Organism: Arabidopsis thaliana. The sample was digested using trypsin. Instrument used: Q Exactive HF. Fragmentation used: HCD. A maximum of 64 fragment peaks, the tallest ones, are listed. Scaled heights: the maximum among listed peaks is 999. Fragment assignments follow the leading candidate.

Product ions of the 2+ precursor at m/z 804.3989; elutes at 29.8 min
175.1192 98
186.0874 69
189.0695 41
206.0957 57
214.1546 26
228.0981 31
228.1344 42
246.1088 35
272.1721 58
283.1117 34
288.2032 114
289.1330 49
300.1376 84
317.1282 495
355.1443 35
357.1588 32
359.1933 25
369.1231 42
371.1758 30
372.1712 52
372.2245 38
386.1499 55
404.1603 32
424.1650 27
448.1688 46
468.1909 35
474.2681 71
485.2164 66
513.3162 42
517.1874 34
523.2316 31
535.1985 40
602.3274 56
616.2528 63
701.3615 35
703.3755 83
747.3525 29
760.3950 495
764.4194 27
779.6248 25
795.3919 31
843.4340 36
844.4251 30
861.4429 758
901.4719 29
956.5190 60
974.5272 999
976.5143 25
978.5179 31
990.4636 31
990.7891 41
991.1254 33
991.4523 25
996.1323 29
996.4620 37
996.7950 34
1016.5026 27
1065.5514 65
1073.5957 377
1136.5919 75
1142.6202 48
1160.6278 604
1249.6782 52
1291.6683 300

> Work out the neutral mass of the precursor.
1606.783 Da, where the mass equals 2 times (m/z − 1.00728).

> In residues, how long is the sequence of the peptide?
15 amino acid residues.

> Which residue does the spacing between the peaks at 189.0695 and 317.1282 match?
It works out to 128.0587, which fits glutamine (Q) (residue mass 128.0586).

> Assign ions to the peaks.
175.1192 -> y1; 186.0874 -> GQ internal; 189.0695 -> b2; 288.2032 -> y2; 289.1330 -> a3; 317.1282 -> b3; 404.1603 -> GQMS internal; 448.1688 -> b4; 474.2681 -> y4; 517.1874 -> b5-H2O; 535.1985 -> b5; 602.3274 -> y5; 616.2528 -> b6-H2O; 701.3615 -> y13-H2O^2; 703.3755 -> y6; 747.3525 -> b7; 760.3950 -> y7; 795.3919 -> p-H2O^2; 843.4340 -> y8-H2O; 861.4429 -> y8; 956.5190 -> y9-H2O; 974.5272 -> y9; 1073.5957 -> y10; 1142.6202 -> y11-H2O; 1160.6278 -> y11; 1291.6683 -> y12

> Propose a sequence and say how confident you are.
MGQMSVLTGTQGEIR
Chance of being right: 99%
Other possibilities: none in contention

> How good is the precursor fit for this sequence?
Expected m/z 804.3976; deviation +1.6 ppm.